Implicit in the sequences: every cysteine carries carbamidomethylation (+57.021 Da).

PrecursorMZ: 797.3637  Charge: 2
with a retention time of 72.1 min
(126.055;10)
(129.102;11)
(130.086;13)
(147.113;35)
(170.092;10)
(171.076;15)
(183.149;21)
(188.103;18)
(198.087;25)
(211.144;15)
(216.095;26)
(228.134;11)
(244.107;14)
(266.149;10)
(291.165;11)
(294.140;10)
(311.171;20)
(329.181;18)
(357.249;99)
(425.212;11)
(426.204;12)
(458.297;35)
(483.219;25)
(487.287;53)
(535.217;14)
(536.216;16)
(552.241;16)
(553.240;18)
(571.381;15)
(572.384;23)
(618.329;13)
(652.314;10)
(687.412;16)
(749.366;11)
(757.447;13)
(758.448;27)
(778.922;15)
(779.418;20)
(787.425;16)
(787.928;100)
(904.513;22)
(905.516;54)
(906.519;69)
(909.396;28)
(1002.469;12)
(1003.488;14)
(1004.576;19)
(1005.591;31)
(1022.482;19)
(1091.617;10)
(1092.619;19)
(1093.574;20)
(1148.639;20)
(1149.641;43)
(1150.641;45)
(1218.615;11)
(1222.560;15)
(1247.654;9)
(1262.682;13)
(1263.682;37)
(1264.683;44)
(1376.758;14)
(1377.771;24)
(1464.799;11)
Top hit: GWQEALCMMPVGSK - 0.90
Modified residues: only the fixed ones | Mass error: -1.3 ppm | Bond coverage: 9 of 13 | From protein: Peptidyl-prolyl cis-trans isomerase (PBR_0550, D8DZT5) | Location: 237-250 | Residues whose order the peaks leave open: G1-W2, E4-A5, P10-V11, G12-S13
Fragment assignments:
  129.102 y1-H2O
  130.086 y1-NH3
  147.113 y1
  244.107 b2
  291.165 y3
  487.287 y5
  618.329 y6
  749.366 y7
  909.396 y8
  1022.482 y9
  1222.560 y11

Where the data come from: In terms of species, the sample is from Segatella baroniae B14. Recorded for this sample: strain: B14; material: cells; medium: M2-B. Peptides were produced with trypsin as the protease. Instrument used: Q Exactive HF. Fragmentation used: HCD.